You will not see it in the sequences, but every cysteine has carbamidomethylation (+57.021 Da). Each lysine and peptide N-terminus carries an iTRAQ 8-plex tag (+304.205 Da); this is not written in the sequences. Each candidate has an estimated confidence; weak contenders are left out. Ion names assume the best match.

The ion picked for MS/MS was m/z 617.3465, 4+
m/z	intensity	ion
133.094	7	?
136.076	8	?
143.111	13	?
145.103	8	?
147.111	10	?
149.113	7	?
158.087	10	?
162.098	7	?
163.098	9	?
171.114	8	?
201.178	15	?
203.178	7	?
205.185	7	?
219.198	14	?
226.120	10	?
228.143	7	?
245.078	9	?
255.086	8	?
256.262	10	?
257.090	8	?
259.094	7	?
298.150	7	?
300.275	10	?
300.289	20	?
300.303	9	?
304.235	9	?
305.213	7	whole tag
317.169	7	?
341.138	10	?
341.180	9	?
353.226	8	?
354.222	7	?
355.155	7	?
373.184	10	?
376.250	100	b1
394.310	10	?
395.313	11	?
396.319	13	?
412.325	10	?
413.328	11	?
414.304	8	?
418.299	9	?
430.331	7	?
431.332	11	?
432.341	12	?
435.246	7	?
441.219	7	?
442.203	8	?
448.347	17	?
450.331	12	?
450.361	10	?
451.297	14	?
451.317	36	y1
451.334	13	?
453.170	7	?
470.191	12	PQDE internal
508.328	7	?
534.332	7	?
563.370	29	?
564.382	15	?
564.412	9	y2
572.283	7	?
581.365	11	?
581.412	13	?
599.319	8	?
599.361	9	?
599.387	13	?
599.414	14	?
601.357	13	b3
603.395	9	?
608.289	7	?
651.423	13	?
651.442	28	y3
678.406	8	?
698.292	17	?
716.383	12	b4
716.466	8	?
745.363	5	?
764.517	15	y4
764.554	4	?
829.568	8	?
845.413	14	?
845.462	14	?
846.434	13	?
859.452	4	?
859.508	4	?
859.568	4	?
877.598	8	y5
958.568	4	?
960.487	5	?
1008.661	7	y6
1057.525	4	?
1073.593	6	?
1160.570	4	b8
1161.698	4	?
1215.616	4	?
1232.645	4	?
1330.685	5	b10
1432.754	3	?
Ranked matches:
#1 APQDEIDSAVQMLLSLK - confident, 99%
Chemical formula: C94[13C]14H184N26[15N]2O34S; Mass error: -3.7 ppm; Share of listed intensity explained: 24%; Source protein: Tryptophan--tRNA ligase, cytoplasmic (WARS1, A0ABI7XNA1); Residues: 36-52; Order not fixed by the main ion series: P2-Q3, E5-S8, A9-V10

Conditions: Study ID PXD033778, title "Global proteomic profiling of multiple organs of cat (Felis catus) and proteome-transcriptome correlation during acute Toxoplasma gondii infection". Species sampled: Felis catus. Conditions of this sample: time: 7 days post-infection. Proteins were subjected to digestion with trypsin. Instrument used: TripleTOF 5600.